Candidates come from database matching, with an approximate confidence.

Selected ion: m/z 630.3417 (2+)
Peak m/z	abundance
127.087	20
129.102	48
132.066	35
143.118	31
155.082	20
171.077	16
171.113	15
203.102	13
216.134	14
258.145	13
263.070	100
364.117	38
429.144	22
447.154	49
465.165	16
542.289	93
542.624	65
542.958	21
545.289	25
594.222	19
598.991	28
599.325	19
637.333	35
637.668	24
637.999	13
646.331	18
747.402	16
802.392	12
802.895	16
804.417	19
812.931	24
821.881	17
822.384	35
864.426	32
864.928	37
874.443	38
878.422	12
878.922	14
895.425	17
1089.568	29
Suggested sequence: AVSKDIANWQK (good, 90%)
Molecular formula: C56H90N16O17 | Theoretical neutral mass: 1258.6670 Da | Backbone bonds with an ion: 4 of 10 | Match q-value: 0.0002 | Source protein: Pre-mRNA-processing factor 6 (PRPF6, O94906) | Position in protein: 914-924 | Order not shown by the fragments: A1-V2, D5-I6, A7-K11
Fragment matches: 129.10 y1-H2O; 143.12 a2; 171.11 b2; 258.15 b3; 545.29 y9 2+; 646.33 y5; 874.44 y7; 1089.57 y9

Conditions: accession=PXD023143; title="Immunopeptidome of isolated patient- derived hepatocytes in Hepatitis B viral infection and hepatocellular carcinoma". The sample was prepared from Homo sapiens. Experimental condition: extract: HLA-I bound peptides (immunoprecipitation). The peptides went into the measurement without being digested by a protease. Run on Orbitrap Fusion Lumos, fragmented with HCD.